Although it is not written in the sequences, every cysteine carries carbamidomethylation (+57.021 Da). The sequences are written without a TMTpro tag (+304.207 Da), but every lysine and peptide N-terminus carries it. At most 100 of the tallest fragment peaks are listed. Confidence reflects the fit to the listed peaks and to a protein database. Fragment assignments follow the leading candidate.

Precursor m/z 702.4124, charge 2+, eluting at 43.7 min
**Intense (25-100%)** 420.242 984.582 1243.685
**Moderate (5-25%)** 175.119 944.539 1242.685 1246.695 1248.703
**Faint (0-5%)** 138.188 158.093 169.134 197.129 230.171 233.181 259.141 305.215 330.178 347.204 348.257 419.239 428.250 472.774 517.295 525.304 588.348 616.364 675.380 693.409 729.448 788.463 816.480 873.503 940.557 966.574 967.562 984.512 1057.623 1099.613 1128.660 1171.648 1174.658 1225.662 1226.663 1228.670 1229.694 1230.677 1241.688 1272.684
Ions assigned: 175.119 is y1 | 347.204 is y3 | 588.348 is y6 | 675.380 is y7 | 788.463 is y8 | 984.582 is y10 | 420.242 is b1 | 517.295 is b2 | 616.364 is b3 | 729.448 is b4 | 816.480 is b5 | 873.503 is b6 | 944.539 is b7 | 1057.623 is b8 | 1128.660 is b9 | 158.093 is y1-NH3 | 259.141 is y2-NH3 | 330.178 is y3-NH3 | 966.574 is y10-H2O | 967.562 is y10-NH3 | 693.409 is p-H2O++ | 169.134 is int(PV-CO) | 197.129 is int(PV) | 525.304 is int(PVLSGA) | 305.215 is cleaved tag
Proposed peptide: DPVLSGAIATR
Conf.: firm, 99%
Modifications: only the fixed ones
Molecular formula: C55[13C]7H107N15[15N]2O19
Calculated mass: 1402.8105 Da
Error: -0.2 ppm
Explained intensity: 65%
Bond coverage: 10 of 10
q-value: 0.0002
From protein: Choline/ethanolamine kinase (Chkb, O55229)
Location: 160-170
Taxon: Mus musculus
Measured neutral mass: 1402.810 Da

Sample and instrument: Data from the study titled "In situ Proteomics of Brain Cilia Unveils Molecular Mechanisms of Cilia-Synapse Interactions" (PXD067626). The biological material was derived from Mus musculus. Experimental condition: extract: streptavidin-enriched biotinylated proteins; fraction: fraction 6. Digestion was done with trypsin. Acquired with HCD fragmentation.